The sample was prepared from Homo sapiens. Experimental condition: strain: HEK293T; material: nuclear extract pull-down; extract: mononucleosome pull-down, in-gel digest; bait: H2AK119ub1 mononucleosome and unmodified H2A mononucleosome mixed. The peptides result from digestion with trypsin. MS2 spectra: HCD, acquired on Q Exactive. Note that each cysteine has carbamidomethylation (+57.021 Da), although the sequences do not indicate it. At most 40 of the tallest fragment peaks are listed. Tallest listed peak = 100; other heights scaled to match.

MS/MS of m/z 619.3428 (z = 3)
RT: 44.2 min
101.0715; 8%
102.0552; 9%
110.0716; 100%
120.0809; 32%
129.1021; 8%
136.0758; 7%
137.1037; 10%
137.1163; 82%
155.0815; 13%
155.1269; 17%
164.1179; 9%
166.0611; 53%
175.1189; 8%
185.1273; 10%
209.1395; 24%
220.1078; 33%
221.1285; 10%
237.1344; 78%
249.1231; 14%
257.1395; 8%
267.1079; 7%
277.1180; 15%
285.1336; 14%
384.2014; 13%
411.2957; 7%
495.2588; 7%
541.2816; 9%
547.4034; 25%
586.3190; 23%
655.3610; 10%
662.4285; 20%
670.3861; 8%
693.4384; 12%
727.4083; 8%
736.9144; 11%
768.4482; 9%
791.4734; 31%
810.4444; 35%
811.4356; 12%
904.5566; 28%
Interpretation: VHFEESSK[Label:13C(6)15N(2)]LEDLLR[Label:13C(6)15N(4)]K[Label:13C(6)15N(2)] 0.99
Mods: a heavy SILAC label on K8, a heavy SILAC label on R14 and a heavy SILAC label on K15
Monoisotopic mass: 1855.0050 Da
Mass error: +0.9 ppm
Matched intensity: 69%
Cleavages seen: 8 of 14
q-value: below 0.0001
Protein match: X-ray repair cross-complementing protein 6 (XRCC6, P12956)
Protein's organism: Homo sapiens
Residues whose order the peaks leave open: E4-K8, L12-R14
Ion assignments: [(155.1269, "y1 +K[Label:13C(6)15N(2)]"), (547.4034, "y4 +LLR[Label:13C(6)15N(4)]"), (662.4285, "y5 +D"), (791.4734, "y6 +E"), (904.5566, "y7 +L"), (736.9144, "y12++"), (810.4444, "y13++ +F"), (586.3190, "y14+++ +H"), (237.1344, "b2 +VH"), (384.2014, "b3 +F"), (137.1163, "y1-H2O"), (209.1395, "a2"), (249.1231, "int FE-CO"), (257.1395, "int HF-CO"), (277.1180, "int FE"), (285.1336, "int HF"), (102.0552, "imm E"), (110.0716, "imm H"), (120.0809, "imm F")]